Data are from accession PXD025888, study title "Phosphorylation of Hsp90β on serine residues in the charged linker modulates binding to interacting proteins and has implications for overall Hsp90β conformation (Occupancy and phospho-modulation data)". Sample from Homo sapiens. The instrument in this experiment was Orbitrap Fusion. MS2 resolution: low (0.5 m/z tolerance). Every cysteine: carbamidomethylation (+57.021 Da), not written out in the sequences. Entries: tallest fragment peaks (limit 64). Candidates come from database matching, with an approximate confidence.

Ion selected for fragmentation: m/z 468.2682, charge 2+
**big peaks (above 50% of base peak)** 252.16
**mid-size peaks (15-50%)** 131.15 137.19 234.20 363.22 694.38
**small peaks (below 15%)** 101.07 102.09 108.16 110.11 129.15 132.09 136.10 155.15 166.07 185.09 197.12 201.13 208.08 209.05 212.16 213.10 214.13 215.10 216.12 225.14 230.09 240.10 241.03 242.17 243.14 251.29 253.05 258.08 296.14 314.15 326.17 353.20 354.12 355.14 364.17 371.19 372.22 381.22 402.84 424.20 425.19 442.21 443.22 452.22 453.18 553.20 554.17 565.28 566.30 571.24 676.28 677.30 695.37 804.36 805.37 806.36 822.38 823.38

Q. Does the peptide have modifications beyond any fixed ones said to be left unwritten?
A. Yes, the peptide carries a heavy SILAC label on K8.

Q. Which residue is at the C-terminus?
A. The residue is lysine (K).

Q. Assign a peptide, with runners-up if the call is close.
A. IQEIAEPK(+8)
Estimated confidence: high
Next best: none

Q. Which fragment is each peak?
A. 137.19 [y1-H2O] | 155.15 [y1] | 214.13 [a2] | 225.14 [b2-NH3] | 234.20 [y2-H2O] | 242.17 [b2] | 252.16 [y2] | 353.20 [b3-H2O] | 354.12 [b3-NH3] | 355.14 [b3-NH3 isotope] | 363.22 [y3-H2O] | 371.19 [b3] | 372.22 [b3 isotope] | 381.22 [y3] | 402.84 [y7-H2O^2] | 452.22 [y4] | 453.18 [y4 isotope] | 565.28 [y5] | 566.30 [y5 isotope] | 676.28 [y6-H2O] | 694.38 [y6] | 695.37 [y6 isotope] | 804.36 [y7-H2O] | 805.37 [y7-NH3] | 806.36 [y7-NH3 isotope] | 822.38 [y7] | 823.38 [y7 isotope]

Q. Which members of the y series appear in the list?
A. y1, y2, y3, y4, y5, y6 and y7.

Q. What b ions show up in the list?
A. b2 and b3.

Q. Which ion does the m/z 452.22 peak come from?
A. At m/z 452.22 the ion is y4, which denotes the last 4 residues (AEPK), charge 1+.

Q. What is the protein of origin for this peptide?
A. Hemogen (HEMGN, Q9BXL5), residues 301 to 308.